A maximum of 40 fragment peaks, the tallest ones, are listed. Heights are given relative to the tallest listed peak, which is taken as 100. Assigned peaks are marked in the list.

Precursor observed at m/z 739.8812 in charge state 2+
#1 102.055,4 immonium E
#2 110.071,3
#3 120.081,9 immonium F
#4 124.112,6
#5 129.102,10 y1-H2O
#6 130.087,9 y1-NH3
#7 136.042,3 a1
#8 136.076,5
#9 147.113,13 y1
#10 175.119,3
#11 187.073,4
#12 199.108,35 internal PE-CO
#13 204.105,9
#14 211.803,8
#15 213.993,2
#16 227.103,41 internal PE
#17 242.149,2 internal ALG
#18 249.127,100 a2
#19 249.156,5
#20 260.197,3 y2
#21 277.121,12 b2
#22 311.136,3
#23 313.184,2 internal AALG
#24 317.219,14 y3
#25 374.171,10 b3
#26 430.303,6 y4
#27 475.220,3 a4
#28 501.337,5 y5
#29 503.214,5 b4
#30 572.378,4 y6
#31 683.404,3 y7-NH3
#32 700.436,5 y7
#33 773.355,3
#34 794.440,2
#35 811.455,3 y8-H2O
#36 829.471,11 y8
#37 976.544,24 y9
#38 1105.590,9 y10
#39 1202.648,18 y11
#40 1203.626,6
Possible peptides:
- M[Dioxidation]LPEFEQAALGLK	fairly high
Chemical formula: C66H107N15O21S | Monoisotopic mass: 1477.7487 Da | Mass error: -0.6 ppm | Matched intensity: 86% | Cleavages seen: 11 of 12 | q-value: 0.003 | From protein: Trigger factor (tig, Q0KBK5) | Protein positions: 206-218 | Residues the ladder does not order: M1-L2

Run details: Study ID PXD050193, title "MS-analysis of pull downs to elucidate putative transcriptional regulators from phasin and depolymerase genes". The sample material stems from Cupriavidus necator H16. Recorded for this sample: strain: Re2058/pCB113 (derived from H16); material: promoter pull-down eluate from crude protein extract; medium: mineral salts medium with canola oil and urea; treatment: promoter DNA pull-down. Cleavage enzyme: trypsin. The instrument used was Q Exactive HF. The peak lists were processed by MaxQuant, which moves fragments of known charge to their 1+ m/z.